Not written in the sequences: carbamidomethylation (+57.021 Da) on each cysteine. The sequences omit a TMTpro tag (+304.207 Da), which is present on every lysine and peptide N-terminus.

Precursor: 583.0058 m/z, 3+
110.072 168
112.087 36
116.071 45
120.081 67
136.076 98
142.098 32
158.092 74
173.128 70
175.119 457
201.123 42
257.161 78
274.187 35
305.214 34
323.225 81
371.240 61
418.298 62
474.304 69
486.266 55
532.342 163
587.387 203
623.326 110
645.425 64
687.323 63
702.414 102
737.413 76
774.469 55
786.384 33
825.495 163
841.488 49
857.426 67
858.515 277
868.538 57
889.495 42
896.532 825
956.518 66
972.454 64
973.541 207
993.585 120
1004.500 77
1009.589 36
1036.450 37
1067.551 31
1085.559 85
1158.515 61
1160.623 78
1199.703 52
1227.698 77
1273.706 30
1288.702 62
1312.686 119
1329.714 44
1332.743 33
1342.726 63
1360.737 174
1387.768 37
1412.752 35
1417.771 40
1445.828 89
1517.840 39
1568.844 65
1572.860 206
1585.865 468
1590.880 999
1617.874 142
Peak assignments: 175.119 [y1 +R], 274.187 [y2 +V], 474.304 [y4 +SI], 587.387 [y5 +I], 702.414 [y6 +D], 858.515 [y7 +R], 973.541 [y8 +D], 1329.714 [y11 +NIE], 418.298 [b1 +L], 532.342 [b2 +N], 645.425 [b3 +I], 774.469 [b4 +E], 889.495 [b5 +D], 1160.623 [b7 +RD], 1273.706 [b8 +I], 1360.737 [b9 +S], 737.413 [b10^2+ +I], 158.092 [y1-17], 257.161 [y2-17], 841.488 [y7-17], 956.518 [y8-17], 1085.559 [y9-17], 1312.686 [y11-17], 1342.726 [b9-18], 1332.743 [a9], 112.087 [imm. R-17], 305.214 [intact tag]
Peptide call: LNIEDRDISIVR 99%
PTMs: only the fixed ones | Elemental formula: C69[13C]7H132N20[15N]2O24 | Theoretical neutral mass: 1745.9960 Da | Precursor error: -0.3 ppm | Explained intensity: 37% | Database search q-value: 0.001 | Protein match: Titin (TTN, A0A9F5I8Y1) | Organism: Python bivittatus

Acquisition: The sample under study is from Python bivittatus. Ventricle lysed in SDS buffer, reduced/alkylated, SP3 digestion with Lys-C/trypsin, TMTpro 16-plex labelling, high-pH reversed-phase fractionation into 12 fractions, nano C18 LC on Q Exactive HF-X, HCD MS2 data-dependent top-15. enzyme=trypsin. The instrument used was Q Exactive HF-X. The software merged each recognised isotope cluster into one peak at charge 1.